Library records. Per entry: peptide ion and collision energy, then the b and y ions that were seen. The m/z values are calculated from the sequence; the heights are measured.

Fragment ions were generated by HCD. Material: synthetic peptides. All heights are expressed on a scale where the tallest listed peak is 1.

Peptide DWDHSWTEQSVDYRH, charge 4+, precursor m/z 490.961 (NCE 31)
```text
[156.077 1.00] y_1
[238.124 0.29] y_3^2
[295.638 0.11] y_4^2
[302.114 0.12] b_2
[312.178 0.07] y_2
[345.172 0.10] y_5^2
[388.688 0.16] y_6^2
[452.717 0.07] y_7^2
[464.683 0.03] b_7^2
[475.241 0.57] y_3
[517.239 0.08] y_8^2
[553.910 0.11] y_13^3
[567.762 0.12] y_9^2
[590.268 0.90] y_4
[641.231 0.10] b_5
[689.337 0.21] y_5
[776.369 0.37] y_6
[827.311 0.04] b_6
[904.427 0.11] y_7
[928.358 0.04] b_7
[1057.401 0.05] b_8
```

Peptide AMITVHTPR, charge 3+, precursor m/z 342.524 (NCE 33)
```text
[175.119 0.41] y_1
[203.085 0.08] b_2
[255.643 0.84] y_4^2
[272.172 0.49] y_2
[305.177 0.14] y_5^2
[316.169 0.02] b_3
[355.701 0.14] y_6^2
[373.219 0.52] y_3
[412.243 0.06] y_7^2
[510.278 1.00] y_4
[609.347 0.51] y_5
[710.394 0.76] y_6
[823.478 0.05] y_7
```

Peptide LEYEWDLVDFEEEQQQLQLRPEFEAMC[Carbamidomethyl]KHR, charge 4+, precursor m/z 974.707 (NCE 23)
```text
[147.429 0.02] y_3^3
[175.119 0.06] y_1
[243.134 1.00] b_2
[312.178 0.06] y_2
[401.694 0.02] y_6^2
[406.197 0.32] b_3
[440.273 0.01] y_3
[535.240 0.44] b_4
[539.750 0.02] y_8^2
[567.949 0.02] y_13^3
[600.303 0.02] y_4
[648.329 0.03] y_15^3
[652.797 0.03] y_10^2
[691.016 0.02] y_16^3
[721.319 0.19] b_5
[730.848 0.17] y_11^2
[731.344 0.16] y_5
[733.702 0.04] y_17^3
[776.716 0.04] y_18^3
[787.390 0.13] y_12^2
[802.381 0.03] y_6
[819.730 0.09] y_19^3
[836.346 0.20] b_6
[851.419 0.20] y_13^2
[862.744 0.11] y_20^3
[907.961 0.17] y_14^2
[911.767 0.19] y_21^3
[931.424 0.06] y_7
[949.430 0.22] b_7
[950.110 0.70] y_22^3
[971.991 0.19] y_15^2
[983.132 0.54] y_23^3
[1020.827 0.20] y_24^3
[1036.020 0.13] y_16^2
[1048.499 0.17] b_8
[1059.169 0.40] y_25^3
[1100.049 0.10] y_17^2
[1121.196 0.45] y_26^3
[1163.526 0.06] b_9
[1164.210 0.17] y_27^3
[1164.570 0.63] y_18^2
[1207.535 0.02] y_9
[1218.564 0.32] y_28^3
[1229.092 0.10] y_19^2
[1261.579 0.03] y_29^3
[1293.613 0.05] y_20^2
[1304.587 0.05] y_10
[1367.147 0.05] y_21^2
[1424.661 0.09] y_22^2
[1474.195 0.02] y_23^2
```

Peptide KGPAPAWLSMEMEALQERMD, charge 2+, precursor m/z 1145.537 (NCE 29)
```text
[354.214 1.00] b_4
[421.186 0.28] y_3
[522.303 0.40] b_6
[550.229 0.24] y_4
[678.288 0.65] y_5
[708.383 0.49] b_7
[791.372 0.17] y_6
[821.467 0.50] b_8
[862.409 0.42] y_7
[908.499 0.16] b_9
[968.934 0.53] y_16^2
[991.451 0.15] y_8
[1013.498 0.35] b_18^2
[1052.979 0.49] y_18^2
[1079.018 0.36] b_19^2
[1081.489 0.62] y_19^2
[1122.492 0.31] y_9
[1251.534 0.22] y_10
[1382.575 0.17] y_11
[1469.607 0.33] y_12
```

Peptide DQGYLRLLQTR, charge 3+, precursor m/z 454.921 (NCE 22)
```text
[175.119 0.01] y_1
[202.616 0.01] y_3^2
[244.093 0.14] b_2
[276.167 0.01] y_2
[301.114 0.01] b_3
[315.700 0.01] y_5^2
[367.185 0.01] b_6^2
[393.751 0.03] y_6^2
[404.225 0.06] y_3
[423.727 0.01] b_7^2
[450.293 0.11] y_7^2
[464.178 0.01] b_4
[480.269 0.01] b_8^2
[517.309 0.01] y_4
[531.825 0.07] y_8^2
[560.335 1.00] y_9^2
[624.365 0.01] y_10^2
[630.393 0.01] y_5
[733.363 0.01] b_6
[846.447 0.01] b_7
```

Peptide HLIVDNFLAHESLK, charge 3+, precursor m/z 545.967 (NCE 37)
```text
[147.113 0.45] y_1
[251.150 1.00] b_2
[260.197 0.06] y_2
[307.169 0.15] y_5^2
[342.687 0.05] y_6^2
[347.229 0.28] y_3
[364.234 0.35] b_3
[463.303 0.20] b_4
[476.271 0.28] y_4
[578.330 0.32] b_5
[613.330 0.42] y_5
[636.833 0.04] y_11^2
[684.367 0.60] y_6
[692.373 0.60] b_6
[693.375 0.23] y_12^2
[797.452 0.31] y_7
[839.441 0.26] b_7
[944.520 0.07] y_8
[1023.562 0.08] b_9
[1173.590 0.08] y_10
[1272.658 0.04] y_11
```